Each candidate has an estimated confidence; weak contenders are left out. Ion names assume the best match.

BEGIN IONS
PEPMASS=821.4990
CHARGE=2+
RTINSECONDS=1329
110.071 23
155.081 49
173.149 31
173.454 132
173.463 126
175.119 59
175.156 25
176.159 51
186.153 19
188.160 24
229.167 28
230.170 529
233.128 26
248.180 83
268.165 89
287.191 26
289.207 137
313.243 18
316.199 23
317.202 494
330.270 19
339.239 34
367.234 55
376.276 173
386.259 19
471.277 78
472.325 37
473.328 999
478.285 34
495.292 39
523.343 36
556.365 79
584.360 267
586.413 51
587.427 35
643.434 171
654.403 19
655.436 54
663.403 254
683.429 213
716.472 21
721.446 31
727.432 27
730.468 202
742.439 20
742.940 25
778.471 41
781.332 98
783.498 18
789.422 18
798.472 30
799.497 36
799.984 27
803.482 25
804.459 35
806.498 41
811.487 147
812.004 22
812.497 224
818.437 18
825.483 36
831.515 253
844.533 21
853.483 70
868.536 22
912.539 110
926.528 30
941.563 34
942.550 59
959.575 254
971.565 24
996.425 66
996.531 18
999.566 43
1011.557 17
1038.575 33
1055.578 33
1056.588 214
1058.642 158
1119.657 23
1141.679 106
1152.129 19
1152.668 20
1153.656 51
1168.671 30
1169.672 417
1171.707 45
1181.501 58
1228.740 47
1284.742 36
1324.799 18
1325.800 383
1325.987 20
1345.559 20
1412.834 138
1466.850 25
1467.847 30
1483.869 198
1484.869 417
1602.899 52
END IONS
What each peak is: internal PG (155.081) | whole tag (230.170) | internal PGL (268.165) | a1+ (289.207) | b1+ (317.202) | internal PGLV (367.234) | y1+ (376.276) | a2+ (386.259) | b3+ (471.277) | y2+ (473.328) | internal PGLVQ (495.292) | a4+ (556.365) | b4+ (584.360) | y3+ (586.413) | y4+ (643.434) | y11-H2O++ (654.403) | a5+ (655.436) | y11++ (663.403) | b5+ (683.429) | y5+ (730.468) | b6+ (811.487) | precursor-H2O++ (812.497) | y6+ (831.515) | b7+ (912.539) | y7-H2O+ (941.563) | y7-NH3+ (942.550) | y7+ (959.575) | b8+ (999.566) | b9-H2O+ (1038.575) | b9+ (1056.588) | y8+ (1058.642) | a10+ (1141.679) | b10+ (1169.672) | y10+ (1228.740) | y11+ (1325.800)
First choice: [+229.1629]-SPGLVQTSGLPK[+229.1629]
Conf.: 0.99
Alternative assignments: none
Modifications: a TMT 6/10/11-plex tag on the N-terminus and a TMT 6/10/11-plex tag on K12
Chemical formula: C68[13C]8H130N16[15N]2O21
Calculated mass: 1640.9867 Da
Mass error: -2.0 ppm
Share of listed intensity explained: 69%
Protein: Uncharacterized protein SPEM3 (SPEM3, A0A1B0GUW6)
Location: 893-904
Organism: Homo sapiens
Neutral mass: 1640.983 Da
Residues the ladder does not order: none

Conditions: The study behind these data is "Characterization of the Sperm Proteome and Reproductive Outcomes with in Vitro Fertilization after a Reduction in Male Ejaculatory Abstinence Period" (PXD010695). Derived from Homo sapiens. The sample: material: sperm from semen; clinical group: normal. The digesting enzyme was trypsin. The measurements used Orbitrap Fusion as the mass spectrometer and HCD for fragmentation.